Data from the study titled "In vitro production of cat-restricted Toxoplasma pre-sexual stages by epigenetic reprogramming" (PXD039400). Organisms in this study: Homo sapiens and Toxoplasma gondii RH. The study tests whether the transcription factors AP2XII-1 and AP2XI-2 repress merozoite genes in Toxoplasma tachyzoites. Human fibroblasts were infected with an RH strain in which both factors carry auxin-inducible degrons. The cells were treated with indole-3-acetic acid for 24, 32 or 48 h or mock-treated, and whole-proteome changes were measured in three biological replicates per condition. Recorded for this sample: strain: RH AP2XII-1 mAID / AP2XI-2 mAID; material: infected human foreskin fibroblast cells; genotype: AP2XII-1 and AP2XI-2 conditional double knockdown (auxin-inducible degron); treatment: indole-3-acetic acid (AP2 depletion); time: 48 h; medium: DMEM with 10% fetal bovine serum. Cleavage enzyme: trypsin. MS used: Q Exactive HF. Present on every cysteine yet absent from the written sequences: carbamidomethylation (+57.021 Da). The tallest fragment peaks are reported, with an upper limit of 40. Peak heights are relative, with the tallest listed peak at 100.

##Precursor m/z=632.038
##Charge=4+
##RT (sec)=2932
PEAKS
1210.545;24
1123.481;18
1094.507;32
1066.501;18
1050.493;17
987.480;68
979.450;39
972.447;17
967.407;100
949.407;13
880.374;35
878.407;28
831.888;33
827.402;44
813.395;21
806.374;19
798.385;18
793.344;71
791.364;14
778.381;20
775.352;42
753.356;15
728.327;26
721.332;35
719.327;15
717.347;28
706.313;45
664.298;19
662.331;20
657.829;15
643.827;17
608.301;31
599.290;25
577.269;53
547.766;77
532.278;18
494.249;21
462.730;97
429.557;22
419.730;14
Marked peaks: y5 577.27, y6 706.31, y7 793.34, y8 880.37, y9 967.41, y9-H2O 949.41, b9-H2O 778.38, b16-H2O^2 721.33
Best candidate: EDPGLAAAAHASHSSGVSSSENNSSR (confidence 90%)
Modified residues: none
Calculated mass: 2524.1174 Da
Matched intensity: 29%
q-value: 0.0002
Protein: RNA cytidine acetyltransferase (BN1205_071125, V4YZY2)
Species: Toxoplasma gondii
Order not fixed by the main ion series: E1-V17, N22-R26